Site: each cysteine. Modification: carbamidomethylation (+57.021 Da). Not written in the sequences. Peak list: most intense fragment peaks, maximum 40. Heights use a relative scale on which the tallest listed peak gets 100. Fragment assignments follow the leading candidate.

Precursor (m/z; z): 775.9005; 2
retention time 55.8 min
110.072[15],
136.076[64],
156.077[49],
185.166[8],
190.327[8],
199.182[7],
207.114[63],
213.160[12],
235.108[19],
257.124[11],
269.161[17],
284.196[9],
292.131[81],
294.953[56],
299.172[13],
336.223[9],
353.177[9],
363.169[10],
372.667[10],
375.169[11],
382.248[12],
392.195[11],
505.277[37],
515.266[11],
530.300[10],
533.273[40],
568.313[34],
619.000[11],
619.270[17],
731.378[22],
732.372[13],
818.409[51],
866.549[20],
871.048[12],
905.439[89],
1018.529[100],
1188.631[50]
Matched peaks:
m/z 1018.529: y9
m/z 905.439: y8
m/z 292.131: b3
m/z 136.076: immonium Y
m/z 207.114: a2
m/z 818.409: y7
m/z 1188.631: y11
m/z 156.077: y1
m/z 533.273: b6
m/z 505.277: a6
m/z 568.313: y5
m/z 731.378: y6
m/z 235.108: b2
m/z 269.161: y2
m/z 110.072: immonium H
m/z 299.172: int GAGL
m/z 382.248: y3
m/z 515.266: b6-H2O
m/z 363.169: b4
m/z 284.196: int GLL
Leading candidate: AYGAGLLSSYGELLH
Confidence: 99%
Close rivals: none found
Modified residues: none | Share of listed intensity explained: 77% | From protein: Tyrosine 3-monooxygenase (TH, P07101) | Position in protein: 418-432

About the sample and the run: Sample organism: Homo sapiens. Peptides were fragmented with HCD.